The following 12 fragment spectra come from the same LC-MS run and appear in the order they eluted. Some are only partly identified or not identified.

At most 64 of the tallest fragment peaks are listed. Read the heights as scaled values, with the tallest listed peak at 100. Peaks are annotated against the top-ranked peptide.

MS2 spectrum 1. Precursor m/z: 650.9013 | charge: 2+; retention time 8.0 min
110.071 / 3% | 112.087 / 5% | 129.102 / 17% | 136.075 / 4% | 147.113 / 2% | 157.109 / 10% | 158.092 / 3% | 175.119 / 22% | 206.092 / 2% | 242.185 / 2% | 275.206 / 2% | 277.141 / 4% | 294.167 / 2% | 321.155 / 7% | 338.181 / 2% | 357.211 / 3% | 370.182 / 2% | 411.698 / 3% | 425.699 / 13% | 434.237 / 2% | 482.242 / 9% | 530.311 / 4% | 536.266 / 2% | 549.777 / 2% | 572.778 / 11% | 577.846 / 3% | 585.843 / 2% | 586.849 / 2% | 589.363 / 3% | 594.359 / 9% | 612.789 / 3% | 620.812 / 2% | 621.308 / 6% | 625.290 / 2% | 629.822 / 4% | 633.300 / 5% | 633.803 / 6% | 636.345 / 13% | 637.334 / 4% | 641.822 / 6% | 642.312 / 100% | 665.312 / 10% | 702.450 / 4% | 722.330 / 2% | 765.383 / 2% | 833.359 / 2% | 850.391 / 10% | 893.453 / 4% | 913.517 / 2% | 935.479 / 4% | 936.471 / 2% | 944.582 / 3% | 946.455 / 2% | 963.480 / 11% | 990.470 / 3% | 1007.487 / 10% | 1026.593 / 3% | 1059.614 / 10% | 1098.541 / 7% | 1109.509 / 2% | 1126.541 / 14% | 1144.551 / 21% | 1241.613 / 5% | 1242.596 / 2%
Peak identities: y1 at 147.113, y2 at 275.206, y5 at 589.363, y6 at 702.450, y8 at 944.582, y9 at 1059.614, y9++ at 530.311, y10++ at 594.359, b2 at 242.185, b3 at 357.211, b9 at 1026.593, b10++ at 577.846, y1-H2O at 129.102, y10-NH3++ at 585.843
Peptide candidates: {"IKDNKLSLNKK": "high, 90%"}
Precursor mass error: +0.5 ppm; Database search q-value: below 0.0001; Species: Akkermansia muciniphila; Measured neutral mass: 1299.788 Da; Order not fixed by the main ion series: N4-K5, S7-N9

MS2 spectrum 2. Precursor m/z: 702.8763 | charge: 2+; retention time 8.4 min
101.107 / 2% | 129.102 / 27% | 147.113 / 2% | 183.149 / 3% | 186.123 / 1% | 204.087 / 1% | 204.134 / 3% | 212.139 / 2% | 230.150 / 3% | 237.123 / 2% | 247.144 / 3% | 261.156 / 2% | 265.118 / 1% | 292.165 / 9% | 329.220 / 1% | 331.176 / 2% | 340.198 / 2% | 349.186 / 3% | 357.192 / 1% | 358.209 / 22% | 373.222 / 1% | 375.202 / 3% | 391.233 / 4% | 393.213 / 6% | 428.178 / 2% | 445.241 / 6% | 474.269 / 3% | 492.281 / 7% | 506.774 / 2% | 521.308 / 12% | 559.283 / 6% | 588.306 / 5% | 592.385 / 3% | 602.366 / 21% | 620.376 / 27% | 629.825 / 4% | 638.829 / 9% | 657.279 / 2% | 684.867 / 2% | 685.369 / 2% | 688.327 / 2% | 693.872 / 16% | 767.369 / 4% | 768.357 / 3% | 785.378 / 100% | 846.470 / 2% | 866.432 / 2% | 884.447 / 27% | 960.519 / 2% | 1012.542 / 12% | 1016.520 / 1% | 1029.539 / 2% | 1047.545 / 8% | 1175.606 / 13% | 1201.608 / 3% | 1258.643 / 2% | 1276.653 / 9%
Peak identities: y1 at 147.113, y2 at 204.134, y3 at 261.156, y4 at 358.209, y5 at 445.241, y6 at 559.283, y7 at 688.327, y8 at 785.378, y9 at 884.447, y10 at 1012.542, y10++ at 506.774, y11 at 1175.606, y11++ at 588.306, y12 at 1276.653, y12++ at 638.829, b2 at 230.150, b3 at 393.213, b4 at 521.308, b5 at 620.376, b7 at 846.470, b8 at 960.519, b9 at 1047.545, b12 at 1258.643, b12++ at 629.825, y1-H2O at 129.102, y2-H2O at 186.123, y4-H2O at 340.198, y8-H2O at 767.369, y8-NH3 at 768.357, y9-H2O at 866.432, b2-H2O at 212.139, b3-H2O at 375.202, b5-H2O at 602.366, b9-H2O at 1029.539, a1 at 101.107, a5 at 592.385, p-H2O++ at 693.872, int. TY-CO at 237.123, int. TY at 265.118, int. YK at 292.165, int. YKV at 391.233, int. PENS at 428.178, int. TYKV at 492.281
Peptide candidates: {"KTYKVPENSPGGK": "very high, 99%"}
Precursor mass error: -2.0 ppm; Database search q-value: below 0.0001; Species: Akkermansia muciniphila; Measured neutral mass: 1403.738 Da; Order not fixed by the main ion series: none

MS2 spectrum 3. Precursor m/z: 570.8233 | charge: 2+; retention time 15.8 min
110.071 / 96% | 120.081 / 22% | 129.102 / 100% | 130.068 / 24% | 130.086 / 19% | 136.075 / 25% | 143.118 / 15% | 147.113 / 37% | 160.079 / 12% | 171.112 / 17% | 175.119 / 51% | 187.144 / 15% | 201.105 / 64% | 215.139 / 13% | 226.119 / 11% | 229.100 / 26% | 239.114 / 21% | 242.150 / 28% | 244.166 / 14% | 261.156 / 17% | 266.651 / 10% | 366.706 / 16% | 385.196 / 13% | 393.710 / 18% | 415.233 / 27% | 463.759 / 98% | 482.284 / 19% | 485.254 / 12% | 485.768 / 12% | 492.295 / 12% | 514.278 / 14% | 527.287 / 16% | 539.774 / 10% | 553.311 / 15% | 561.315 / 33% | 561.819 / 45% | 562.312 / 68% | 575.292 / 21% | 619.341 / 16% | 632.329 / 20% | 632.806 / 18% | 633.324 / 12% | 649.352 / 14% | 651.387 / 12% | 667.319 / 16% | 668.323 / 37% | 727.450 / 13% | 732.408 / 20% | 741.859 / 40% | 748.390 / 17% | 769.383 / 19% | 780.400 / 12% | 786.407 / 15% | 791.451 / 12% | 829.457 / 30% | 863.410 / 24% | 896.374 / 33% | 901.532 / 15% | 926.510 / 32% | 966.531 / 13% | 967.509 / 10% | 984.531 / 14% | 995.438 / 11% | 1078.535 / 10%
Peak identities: y1 at 175.119, y5 at 649.352, y6 at 786.407, y6++ at 393.710, y8++ at 485.768, b2 at 171.112, b3 at 242.150, b5 at 492.295, b9 at 966.531, y4-NH3 at 485.254, y5-NH3 at 632.329, y6-NH3 at 769.383, y6-NH3++ at 385.196, a2 at 143.118, p-H2O++ at 561.819, p-NH3++ at 562.312, imm(H) at 110.071, imm(F) at 120.081
Peptide candidates: {"GLALHFNGRR": "very high, 99%"}
Precursor mass error: +0.7 ppm; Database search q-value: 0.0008; Species: Akkermansia muciniphila; Measured neutral mass: 1139.632 Da; Order not fixed by the main ion series: G1-L2, F6-R9

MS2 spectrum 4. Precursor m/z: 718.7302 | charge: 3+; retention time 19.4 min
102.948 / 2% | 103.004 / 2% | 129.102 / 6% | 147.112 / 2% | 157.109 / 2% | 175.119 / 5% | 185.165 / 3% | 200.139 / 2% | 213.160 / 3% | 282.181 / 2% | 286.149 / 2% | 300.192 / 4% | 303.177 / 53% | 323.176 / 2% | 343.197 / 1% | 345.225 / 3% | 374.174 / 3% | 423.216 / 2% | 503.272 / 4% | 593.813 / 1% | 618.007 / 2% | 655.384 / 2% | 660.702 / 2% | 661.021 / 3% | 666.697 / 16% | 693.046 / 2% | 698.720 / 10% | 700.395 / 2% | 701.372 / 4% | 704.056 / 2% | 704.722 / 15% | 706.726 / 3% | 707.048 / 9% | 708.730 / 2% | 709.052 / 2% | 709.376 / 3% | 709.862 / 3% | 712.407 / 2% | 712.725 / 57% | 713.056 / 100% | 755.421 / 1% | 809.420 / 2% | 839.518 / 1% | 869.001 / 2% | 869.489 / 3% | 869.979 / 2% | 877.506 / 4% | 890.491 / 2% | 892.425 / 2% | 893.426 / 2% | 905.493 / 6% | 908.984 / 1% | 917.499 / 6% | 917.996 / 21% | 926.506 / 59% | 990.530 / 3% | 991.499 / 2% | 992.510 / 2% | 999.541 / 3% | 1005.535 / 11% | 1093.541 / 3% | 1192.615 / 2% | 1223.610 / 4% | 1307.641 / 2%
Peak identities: y1 at 175.119, y2 at 303.177, y5++ at 323.176, y7++ at 423.216, y10++ at 593.813, b7 at 839.518, b11++ at 655.384, b13++ at 755.421, b15++ at 869.001, b16++ at 926.506, b17++ at 990.530, y1-H2O at 157.109, y2-NH3 at 286.149, y15-H2O++ at 905.493, b16-H2O++ at 917.499, b16-NH3++ at 917.996, a2 at 200.139, p-H2O+++ at 712.725, p-NH3+++ at 713.056
Peptide candidates: {"NIVLSRREVIEAERADQR": "high, 90%"}
Precursor mass error: +1.0 ppm; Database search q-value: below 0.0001; Species: Akkermansia muciniphila; Measured neutral mass: 2153.169 Da; Order not fixed by the main ion series: N1-R7, V9-E11, A12-E13, R14-A15
Further peaks fit a co-eluting peptide: LVSMPVAEGGYGKK/2 at m/z 718.39, with y1 at 147.112, b2 at 213.160, b3 at 300.192, y8 at 809.420, y10 at 1005.535, y12 at 1223.610

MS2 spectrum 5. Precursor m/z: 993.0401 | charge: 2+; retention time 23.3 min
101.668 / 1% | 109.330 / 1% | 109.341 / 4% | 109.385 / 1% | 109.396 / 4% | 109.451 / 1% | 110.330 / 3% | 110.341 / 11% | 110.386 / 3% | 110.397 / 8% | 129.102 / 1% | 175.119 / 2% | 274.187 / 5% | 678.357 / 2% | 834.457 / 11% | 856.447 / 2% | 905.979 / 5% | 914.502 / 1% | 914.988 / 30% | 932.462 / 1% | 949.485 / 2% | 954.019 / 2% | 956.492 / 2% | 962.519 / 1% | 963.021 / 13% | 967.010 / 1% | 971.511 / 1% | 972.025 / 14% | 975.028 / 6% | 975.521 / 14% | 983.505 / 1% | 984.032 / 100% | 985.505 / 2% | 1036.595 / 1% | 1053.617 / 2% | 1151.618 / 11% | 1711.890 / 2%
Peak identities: y1 at 175.119, y2 at 274.187, y6 at 678.357, y7 at 834.457, y8 at 949.485, b11 at 1036.595, b12 at 1151.618, b17 at 1711.890, b17++ at 856.447, b18++ at 905.979, y8-NH3 at 932.462, p-H2O++ at 984.032
Peptide candidates: {"LSALGPGGLNRDRAGFEVR": "high, 90%"}
Precursor mass error: +2.7 ppm; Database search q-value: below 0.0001; Species: Akkermansia muciniphila; Measured neutral mass: 1984.066 Da; Order not fixed by the main ion series: L1-R11, A14-E17

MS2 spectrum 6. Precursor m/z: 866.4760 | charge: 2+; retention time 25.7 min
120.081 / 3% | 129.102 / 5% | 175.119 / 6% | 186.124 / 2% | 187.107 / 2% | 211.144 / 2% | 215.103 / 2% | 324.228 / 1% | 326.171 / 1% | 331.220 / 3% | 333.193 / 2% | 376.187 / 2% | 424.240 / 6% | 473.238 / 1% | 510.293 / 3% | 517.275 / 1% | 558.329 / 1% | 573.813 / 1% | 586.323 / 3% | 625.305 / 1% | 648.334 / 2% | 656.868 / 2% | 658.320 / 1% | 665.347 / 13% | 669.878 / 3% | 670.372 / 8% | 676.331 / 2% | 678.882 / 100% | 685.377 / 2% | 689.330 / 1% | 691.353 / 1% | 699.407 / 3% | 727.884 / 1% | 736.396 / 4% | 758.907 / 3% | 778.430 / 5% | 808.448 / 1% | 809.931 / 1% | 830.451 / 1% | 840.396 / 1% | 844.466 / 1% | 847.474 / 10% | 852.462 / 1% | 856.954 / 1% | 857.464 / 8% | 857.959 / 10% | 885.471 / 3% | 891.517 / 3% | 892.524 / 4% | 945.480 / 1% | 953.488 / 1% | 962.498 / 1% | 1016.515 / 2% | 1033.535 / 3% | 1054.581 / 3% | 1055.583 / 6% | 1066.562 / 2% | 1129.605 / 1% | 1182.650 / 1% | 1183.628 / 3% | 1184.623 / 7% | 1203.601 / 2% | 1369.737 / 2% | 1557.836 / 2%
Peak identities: y1 at 175.119, y2 at 331.220, y7 at 847.474, y7++ at 424.240, y8 at 962.498, y9 at 1033.535, y9++ at 517.275, y10++ at 573.813, y12++ at 678.882, y13++ at 736.396, y14++ at 809.931, b3 at 376.187, b4 at 473.238, b5 at 586.323, b6 at 699.407, b8 at 885.471, b14 at 1557.836, y7-NH3 at 830.451, y8-NH3 at 945.480, y9-NH3 at 1016.515, y10-NH3 at 1129.605, y12-H2O++ at 669.878, y12-NH3++ at 670.372, y13-NH3++ at 727.884, a5 at 558.329, p-H2O++ at 857.464, p-NH3++ at 857.959, int. PL at 211.144, int. PLI at 324.228, int. DPL at 326.171, int. PLIAD at 510.293, imm(F) at 120.081
Peptide candidates: {"LFDPLIADAKTSERR": "very high, 99%"}
Precursor mass error: +3.4 ppm; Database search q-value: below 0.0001; Species: Akkermansia muciniphila; Measured neutral mass: 1730.937 Da; Order not fixed by the main ion series: A9-E13
Further peaks fit a co-eluting peptide: DVFGKEYLLPAHQGR/2 at m/z 865.46, with b2 at 215.103, y6 at 665.347, b6 at 676.331, y7 at 778.430, y8 at 891.517, y9 at 1054.581, y10 at 1183.628

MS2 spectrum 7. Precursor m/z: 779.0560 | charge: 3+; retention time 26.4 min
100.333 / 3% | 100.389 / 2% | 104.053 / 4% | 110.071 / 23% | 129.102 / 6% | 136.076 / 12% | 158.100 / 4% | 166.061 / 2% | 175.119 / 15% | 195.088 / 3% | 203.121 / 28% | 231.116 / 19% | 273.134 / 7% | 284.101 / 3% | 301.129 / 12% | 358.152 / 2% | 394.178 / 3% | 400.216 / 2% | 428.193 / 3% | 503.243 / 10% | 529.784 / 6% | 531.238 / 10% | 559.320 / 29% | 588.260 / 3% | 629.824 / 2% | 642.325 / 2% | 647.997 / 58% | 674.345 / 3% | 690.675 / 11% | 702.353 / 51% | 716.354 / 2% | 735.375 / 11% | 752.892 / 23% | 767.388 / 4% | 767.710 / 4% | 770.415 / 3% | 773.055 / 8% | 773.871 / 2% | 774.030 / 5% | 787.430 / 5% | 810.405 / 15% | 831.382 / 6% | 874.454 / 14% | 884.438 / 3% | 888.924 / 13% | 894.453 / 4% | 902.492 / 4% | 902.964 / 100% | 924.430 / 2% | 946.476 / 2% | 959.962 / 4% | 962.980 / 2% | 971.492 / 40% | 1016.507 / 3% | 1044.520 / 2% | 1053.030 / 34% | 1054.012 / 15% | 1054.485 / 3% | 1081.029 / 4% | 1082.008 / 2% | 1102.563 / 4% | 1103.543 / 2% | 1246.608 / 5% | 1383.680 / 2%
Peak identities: y1 at 175.119, y5 at 559.320, y6 at 674.345, y7 at 787.430, y9++ at 529.784, y11++ at 629.824, y13++ at 752.892, y14++ at 810.405, y15++ at 874.454, y16++ at 902.964, y17++ at 971.492, y17+++ at 647.997, y18++ at 1053.030, y18+++ at 702.353, y19++ at 1102.563, y19+++ at 735.375, b2 at 231.116, b3 at 394.178, b4 at 531.238, b5 at 588.260, b6 at 716.354, b7 at 831.382, b15++ at 888.924, b17++ at 959.962, b18++ at 1016.507, b19++ at 1081.029, y3-NH3 at 400.216, y16-NH3++ at 894.453, y17-NH3++ at 962.980, y18-NH3++ at 1044.520, a2 at 203.121, a4 at 503.243, p-H2O+++ at 773.055, int. HG at 195.088, int. YH-CO at 273.134, int. YH at 301.129, int. YHG at 358.152, imm(M) at 104.053, imm(H) at 110.071, imm(Y) at 136.076
Peptide candidates: {"MVYHGKDVFAERDLDAALER": "very high, 99%"}
Precursor mass error: +1.5 ppm; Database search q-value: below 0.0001; Species: Akkermansia muciniphila; Measured neutral mass: 2334.146 Da; Order not fixed by the main ion series: V8-F9, A10-E11, R12-D13

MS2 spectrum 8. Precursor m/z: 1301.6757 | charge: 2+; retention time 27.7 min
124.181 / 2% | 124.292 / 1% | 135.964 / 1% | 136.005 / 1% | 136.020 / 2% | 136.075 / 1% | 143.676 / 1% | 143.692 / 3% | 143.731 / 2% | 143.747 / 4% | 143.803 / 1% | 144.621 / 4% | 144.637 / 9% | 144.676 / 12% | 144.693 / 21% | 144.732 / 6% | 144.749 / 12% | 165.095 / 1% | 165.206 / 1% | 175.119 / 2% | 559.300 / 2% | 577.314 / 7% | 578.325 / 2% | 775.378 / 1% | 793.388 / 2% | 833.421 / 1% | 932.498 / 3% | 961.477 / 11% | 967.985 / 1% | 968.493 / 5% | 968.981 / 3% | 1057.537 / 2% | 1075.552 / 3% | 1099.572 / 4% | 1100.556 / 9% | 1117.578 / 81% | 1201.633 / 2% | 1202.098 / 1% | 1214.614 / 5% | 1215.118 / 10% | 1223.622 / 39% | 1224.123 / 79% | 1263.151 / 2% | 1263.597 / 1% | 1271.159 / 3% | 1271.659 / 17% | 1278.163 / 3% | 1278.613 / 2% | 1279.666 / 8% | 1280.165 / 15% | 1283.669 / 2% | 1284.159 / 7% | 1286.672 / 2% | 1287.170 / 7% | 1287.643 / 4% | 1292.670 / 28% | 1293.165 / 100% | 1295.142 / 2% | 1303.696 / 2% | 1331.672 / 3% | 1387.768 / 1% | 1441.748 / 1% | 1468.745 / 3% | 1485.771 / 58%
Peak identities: y1 at 175.119, y5 at 577.314, y7 at 793.388, y10 at 1117.578, y12 at 1331.672, y23++ at 1223.622, b8 at 833.421, b9 at 932.498, b12 at 1271.659, b14 at 1485.771, b23++ at 1214.614, y5-H2O at 559.300, y7-H2O at 775.378, y10-H2O at 1099.572, y10-NH3 at 1100.556, y23-NH3++ at 1215.118, b14-NH3 at 1468.745, p-H2O++ at 1292.670, p-NH3++ at 1293.165, imm(Y) at 136.075, y23++ isotope at 1224.123
Peptide candidates: {"RVGGATYQVPLEVDPARSESLAMR": "high, 90%"}
Precursor mass error: +1.4 ppm; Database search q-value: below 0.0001; Species: Akkermansia muciniphila; Measured neutral mass: 2601.337 Da; Order not fixed by the main ion series: V2-Q8, P10-E12, V13-D14, P15-R17, S18-E19, S20-M23

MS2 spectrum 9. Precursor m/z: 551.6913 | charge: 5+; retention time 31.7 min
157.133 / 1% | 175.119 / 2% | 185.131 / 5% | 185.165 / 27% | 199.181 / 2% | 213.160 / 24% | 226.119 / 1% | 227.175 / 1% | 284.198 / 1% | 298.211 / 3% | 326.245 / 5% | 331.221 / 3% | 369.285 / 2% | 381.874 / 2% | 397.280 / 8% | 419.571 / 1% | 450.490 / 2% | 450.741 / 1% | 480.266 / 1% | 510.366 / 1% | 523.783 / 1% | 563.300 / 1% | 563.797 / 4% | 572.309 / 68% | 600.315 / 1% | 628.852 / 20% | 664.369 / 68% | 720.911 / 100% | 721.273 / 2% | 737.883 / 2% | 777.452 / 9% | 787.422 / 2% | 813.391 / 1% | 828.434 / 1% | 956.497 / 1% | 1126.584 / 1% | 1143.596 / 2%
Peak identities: y1 at 175.119, y2 at 331.221, y13++ at 737.883, y14++ at 787.422, y16+++ at 600.315, b7 at 828.434, b8 at 956.497
Peptide candidates: {"LREVSWGQPQVTDASHLVVFCARR": "high, 90%"}
Precursor mass error: +0.6 ppm; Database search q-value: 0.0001; Species: Akkermansia muciniphila; Measured neutral mass: 2753.420 Da; Order not fixed by the main ion series: L1-G7, P9-Q10, T12-A22

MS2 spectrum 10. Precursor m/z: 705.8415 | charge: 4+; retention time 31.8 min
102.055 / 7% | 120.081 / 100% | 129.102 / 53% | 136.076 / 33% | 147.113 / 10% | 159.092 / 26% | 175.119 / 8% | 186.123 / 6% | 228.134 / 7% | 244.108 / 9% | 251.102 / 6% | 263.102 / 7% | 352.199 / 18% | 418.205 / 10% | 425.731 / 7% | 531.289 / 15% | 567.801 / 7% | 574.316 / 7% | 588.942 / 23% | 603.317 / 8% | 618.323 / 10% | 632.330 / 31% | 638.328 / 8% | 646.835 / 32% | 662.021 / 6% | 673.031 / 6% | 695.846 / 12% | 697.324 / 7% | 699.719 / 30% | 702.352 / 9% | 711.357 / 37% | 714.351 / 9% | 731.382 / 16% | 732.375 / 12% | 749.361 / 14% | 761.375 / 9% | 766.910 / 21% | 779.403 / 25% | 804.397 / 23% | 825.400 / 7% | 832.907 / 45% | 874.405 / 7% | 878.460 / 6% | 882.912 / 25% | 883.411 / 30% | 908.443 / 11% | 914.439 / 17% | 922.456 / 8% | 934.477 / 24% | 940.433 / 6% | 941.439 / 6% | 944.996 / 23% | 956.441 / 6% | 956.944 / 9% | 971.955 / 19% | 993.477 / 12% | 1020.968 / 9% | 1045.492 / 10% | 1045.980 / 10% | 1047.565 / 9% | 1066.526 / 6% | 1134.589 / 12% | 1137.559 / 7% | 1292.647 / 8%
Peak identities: y1 at 147.113, y6 at 618.323, y7 at 749.361, y9 at 934.477, y10 at 1047.565, y11 at 1134.589, y11++ at 567.801, y12++ at 603.317, y13 at 1292.647, y13++ at 646.835, y14++ at 711.357, y15++ at 804.397, y16++ at 832.907, y17++ at 914.439, y18++ at 971.955, y19++ at 1045.492, y19+++ at 697.324, b6 at 731.382, b7 at 878.460, b8 at 993.477, y1-H2O at 129.102, y13-NH3++ at 638.328, y14-H2O++ at 702.352, b2-H2O at 244.108, b6-NH3 at 714.351, int. GK at 186.123, int. FD at 263.102, imm(E) at 102.055, imm(F) at 120.081, imm(Y) at 136.076, imm(W) at 159.092
Peptide candidates: {"FNKQNVFDYGWESASLGKMTANNAK": "very high, 99%"}
Precursor mass error: +1.1 ppm; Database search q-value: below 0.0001; Species: Akkermansia muciniphila; Measured neutral mass: 2819.337 Da; Order not fixed by the main ion series: F1-V6, G17-K18, T20-A24

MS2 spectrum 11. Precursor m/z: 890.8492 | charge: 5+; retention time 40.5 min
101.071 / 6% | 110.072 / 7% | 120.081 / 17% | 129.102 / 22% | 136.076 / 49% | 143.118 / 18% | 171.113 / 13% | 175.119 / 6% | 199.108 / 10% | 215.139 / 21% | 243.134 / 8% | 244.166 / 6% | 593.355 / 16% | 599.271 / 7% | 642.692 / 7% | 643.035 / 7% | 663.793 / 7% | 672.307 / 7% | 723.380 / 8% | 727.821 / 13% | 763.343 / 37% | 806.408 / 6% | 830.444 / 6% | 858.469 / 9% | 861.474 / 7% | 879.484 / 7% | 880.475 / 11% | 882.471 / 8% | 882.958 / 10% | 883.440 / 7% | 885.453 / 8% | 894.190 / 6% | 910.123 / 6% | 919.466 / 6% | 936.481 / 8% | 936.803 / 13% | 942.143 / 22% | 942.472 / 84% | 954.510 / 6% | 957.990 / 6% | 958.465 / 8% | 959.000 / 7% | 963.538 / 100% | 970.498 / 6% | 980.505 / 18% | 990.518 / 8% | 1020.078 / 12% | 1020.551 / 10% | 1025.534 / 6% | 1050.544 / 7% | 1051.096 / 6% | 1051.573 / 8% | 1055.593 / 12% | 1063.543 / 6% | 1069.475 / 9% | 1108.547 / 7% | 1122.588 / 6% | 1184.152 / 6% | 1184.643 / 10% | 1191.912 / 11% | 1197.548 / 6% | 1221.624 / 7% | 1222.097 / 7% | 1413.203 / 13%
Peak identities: y1 at 175.119, y6 at 723.380, y21++ at 1221.624, y25+++ at 942.143, b2 at 243.134, b7 at 879.484, b7-H2O at 861.474, a2 at 215.139, imm(F) at 120.081, imm(Y) at 136.076
Peptide candidates: {"EIYVFKVPGTESYLPGDINNDGKIDRNDLTSYINYTGLR": "low, 60%"}
Measured neutral mass: 4449.210 Da

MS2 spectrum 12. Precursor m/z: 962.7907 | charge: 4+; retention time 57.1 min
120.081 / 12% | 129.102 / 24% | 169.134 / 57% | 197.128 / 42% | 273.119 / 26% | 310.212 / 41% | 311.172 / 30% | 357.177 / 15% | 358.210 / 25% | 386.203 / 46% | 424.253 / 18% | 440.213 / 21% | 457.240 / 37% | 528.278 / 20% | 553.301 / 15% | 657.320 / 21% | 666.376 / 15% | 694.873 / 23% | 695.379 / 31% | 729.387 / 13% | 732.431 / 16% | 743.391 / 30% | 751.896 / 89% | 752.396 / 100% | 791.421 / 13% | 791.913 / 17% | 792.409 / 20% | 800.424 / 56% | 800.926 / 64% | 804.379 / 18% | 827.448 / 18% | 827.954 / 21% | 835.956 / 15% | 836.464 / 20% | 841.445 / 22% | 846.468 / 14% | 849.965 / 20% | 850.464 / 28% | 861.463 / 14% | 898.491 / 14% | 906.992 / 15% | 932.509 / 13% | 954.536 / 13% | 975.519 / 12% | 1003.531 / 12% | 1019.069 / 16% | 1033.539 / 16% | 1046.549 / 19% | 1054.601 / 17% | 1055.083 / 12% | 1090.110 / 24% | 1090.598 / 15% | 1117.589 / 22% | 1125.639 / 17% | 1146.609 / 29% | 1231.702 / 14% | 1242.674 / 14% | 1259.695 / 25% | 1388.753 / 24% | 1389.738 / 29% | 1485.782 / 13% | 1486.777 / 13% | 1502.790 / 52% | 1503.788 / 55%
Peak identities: b17++ at 835.956, b19++ at 906.992, b17-NH3++ at 827.448, b19-NH3++ at 898.491, imm(F) at 120.081, b17-NH3++ isotope at 827.954, b17++ isotope at 836.464
Peptide candidates: {"TPQSLAGKIGALCFVLAAAAIAIALARPQHVEDKTFR": "low, 60%"}
Measured neutral mass: 3847.134 Da

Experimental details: Organism of origin: Akkermansia muciniphila ATCC BAA-835. The sample: strain: MucT (ATCC BAA-835); material: cells; medium: basal medium; treatment: vehicle control; time: 21 h. Protein cleavage by trypsin. Fragmentation: HCD; instrument: Orbitrap Exploris 480.